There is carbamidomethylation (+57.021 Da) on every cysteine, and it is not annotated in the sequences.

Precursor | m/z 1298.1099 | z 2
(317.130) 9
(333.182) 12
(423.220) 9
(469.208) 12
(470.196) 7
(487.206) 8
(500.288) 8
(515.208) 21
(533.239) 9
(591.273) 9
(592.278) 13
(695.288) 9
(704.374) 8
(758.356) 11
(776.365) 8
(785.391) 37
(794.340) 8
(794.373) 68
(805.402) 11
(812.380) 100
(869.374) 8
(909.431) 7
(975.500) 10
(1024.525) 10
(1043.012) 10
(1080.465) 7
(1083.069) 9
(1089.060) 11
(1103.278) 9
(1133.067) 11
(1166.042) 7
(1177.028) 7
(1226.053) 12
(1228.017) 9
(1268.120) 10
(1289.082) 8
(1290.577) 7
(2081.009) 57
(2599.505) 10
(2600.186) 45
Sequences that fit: {"YTSYPTVPYWNEAAFTIEEWK": "good, 90%"}
Mods: none
Calculated mass: 2594.2006 Da
Precursor mass error: +1.8 ppm
Matched intensity: 46%
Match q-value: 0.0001
Source protein: Coproporphyrinogen-III oxidase (SAMN05444388_105287, A0A1M5PB90)
Protein positions: 16-36
Neutral mass: 2594.205 Da
Fragment annotation: 812.380 -> b7, 794.373 -> b7-18, 2081.009 -> y17, 515.208 -> b4, 805.402 -> y6, 591.273 -> y4, 695.288 -> b6-18, 1289.082 -> precursor-18^2+, 909.431 -> b8, 1166.042 -> y19^2+

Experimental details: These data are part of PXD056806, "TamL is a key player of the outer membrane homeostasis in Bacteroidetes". The sample derives from Flavobacterium johnsoniae. Sample conditions: medium: CYE medium. Protein digestion was performed with trypsin. For these measurements the instrument was timsTOF Pro.